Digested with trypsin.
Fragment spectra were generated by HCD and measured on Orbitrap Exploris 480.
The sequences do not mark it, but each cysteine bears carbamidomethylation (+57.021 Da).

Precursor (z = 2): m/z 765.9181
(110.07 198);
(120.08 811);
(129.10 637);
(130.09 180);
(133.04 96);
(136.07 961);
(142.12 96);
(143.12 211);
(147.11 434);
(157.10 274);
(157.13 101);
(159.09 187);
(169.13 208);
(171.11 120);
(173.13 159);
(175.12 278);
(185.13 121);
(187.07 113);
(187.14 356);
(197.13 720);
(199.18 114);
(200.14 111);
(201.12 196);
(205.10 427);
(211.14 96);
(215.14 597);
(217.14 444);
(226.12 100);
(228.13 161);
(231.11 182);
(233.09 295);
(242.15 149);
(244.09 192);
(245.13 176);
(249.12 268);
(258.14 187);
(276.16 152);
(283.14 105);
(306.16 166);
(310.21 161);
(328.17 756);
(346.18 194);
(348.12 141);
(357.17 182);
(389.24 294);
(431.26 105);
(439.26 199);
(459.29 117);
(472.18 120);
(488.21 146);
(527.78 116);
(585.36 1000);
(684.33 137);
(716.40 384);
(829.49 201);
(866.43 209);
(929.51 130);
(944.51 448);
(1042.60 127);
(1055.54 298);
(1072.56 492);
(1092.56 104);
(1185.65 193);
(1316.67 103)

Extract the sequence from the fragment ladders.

Precursor m/z 765.9181, charge 2+, neutral mass 1529.822 Da.

The y ions, taken from the C-terminus, build up from water plus a proton (19.018):
y1 147.11: +128.09 = K
y2 276.16: +129.05 = E
y3 389.24: +113.08 = L/I
y5 585.36: +196.12 = possibly P + V
y6 716.40: +131.04 = M
y7 829.49: +113.09 = L/I
y8 944.51: +115.02 = D
y9 1072.56: +128.05 = Q
y10 1185.65: +113.09 = L/I
From: last y ion; to: whole peptide (MH+); difference: 345.18 = an unassigned stretch

The b series is read from the N-terminus and starts from a proton (1.007):
b2 215.14: +214.13 = possibly L/I + T
b3 346.18: +131.04 = M

What the steps support is [214.13]MLQDLM[196.12]LEK; they leave the rest open. Leu and Ile weigh the same, so both are written L.

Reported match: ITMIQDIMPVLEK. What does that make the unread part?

214.13 = IT (calculated 214.132)
196.12 = PV (calculated 196.121)
Total: 1529.820 Da calculated, 1529.822 Da from the precursor.

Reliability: 99%
Fragment ions: 129.10 [y(1)-H2O]; 130.09 [y(1)-NH3]; 147.11 [y(1)]; 187.14 [a(2)]; 197.13 [b(2)-H2O]; 205.10 [int TM-CO]; 215.14 [b(2)]; 217.14 [int MI-CO]; 233.09 [int TM]; 242.15 [int IQ]; 244.09 [int QD]; 245.13 [int MI]; 258.14 [y(2)-H2O]; 276.16 [y(2)]; 310.21 [int PVL]; 328.17 [b(3)-H2O]; 346.18 [b(3)]; 357.17 [int IQD]; 389.24 [y(3)]; 488.21 [int MIQD]; 527.78 [y(9)-H2O²⁺]; 585.36 [y(5)]; 684.33 [b(6)-H2O]; 716.40 [y(6)]; 829.49 [y(7)]; 944.51 [y(8)]; 1055.54 [y(9)-NH3]; 1072.56 [y(9)]; 1185.65 [y(10)]; 1316.67 [y(11)]